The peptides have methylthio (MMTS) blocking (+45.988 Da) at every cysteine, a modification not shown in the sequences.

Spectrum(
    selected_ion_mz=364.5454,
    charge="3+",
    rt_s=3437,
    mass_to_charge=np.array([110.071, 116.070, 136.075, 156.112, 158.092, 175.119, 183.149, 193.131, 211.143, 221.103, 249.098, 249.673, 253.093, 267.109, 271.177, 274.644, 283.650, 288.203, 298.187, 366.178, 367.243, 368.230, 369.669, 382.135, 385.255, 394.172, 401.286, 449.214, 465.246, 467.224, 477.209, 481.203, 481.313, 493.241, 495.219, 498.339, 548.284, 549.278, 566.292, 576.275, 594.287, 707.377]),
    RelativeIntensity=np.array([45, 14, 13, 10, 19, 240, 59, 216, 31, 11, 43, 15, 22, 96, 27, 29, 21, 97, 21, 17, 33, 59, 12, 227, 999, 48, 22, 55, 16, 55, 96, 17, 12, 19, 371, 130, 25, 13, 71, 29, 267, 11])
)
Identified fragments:
y3+ 385.255
b4+ 495.219
b5+ 594.287
y1+ 175.119
b3+ 382.135
y3++ 193.131
y4+ 498.339
y2+ 288.203
b4-H2O+ 477.209
b2+ 267.109
a5+ 566.292
LP-CO internal 183.149
y3-NH3+ 368.230
a4+ 467.224
Imm-H 110.071
b2-H2O+ 249.098
y3-H2O+ 367.243
LP internal 211.143
b5-H2O+ 576.275
y2-NH3+ 271.177
HD internal 253.093
y1-NH3+ 158.092
HDL internal 366.178
HDLV internal 465.246
y4++ 249.673
y4-NH3+ 481.313
b6+ 707.377
Proposed peptide: EHDLVLPIR
Conf.: 0.99
Lower-ranked matches: -
Molecular formula: C49H82N14O14; Error: +0.8 ppm; Matched intensity: 91%; Backbone bonds with an ion: 7 of 8; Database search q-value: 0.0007; Precursor neutral mass: 1090.614 Da

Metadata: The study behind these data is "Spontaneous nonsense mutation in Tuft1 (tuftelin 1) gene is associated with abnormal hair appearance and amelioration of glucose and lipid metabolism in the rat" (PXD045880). The sample was obtained from Rattus norvegicus. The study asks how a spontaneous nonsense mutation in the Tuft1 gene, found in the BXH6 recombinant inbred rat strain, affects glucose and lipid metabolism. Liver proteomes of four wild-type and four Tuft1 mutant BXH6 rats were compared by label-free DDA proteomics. Conditions of this sample: strain: BXH6 recombinant inbred; material: liver; genotype: wild type. Cleavage enzyme: trypsin. The spectra come from Orbitrap Exploris 480, and fragmentation was by HCD.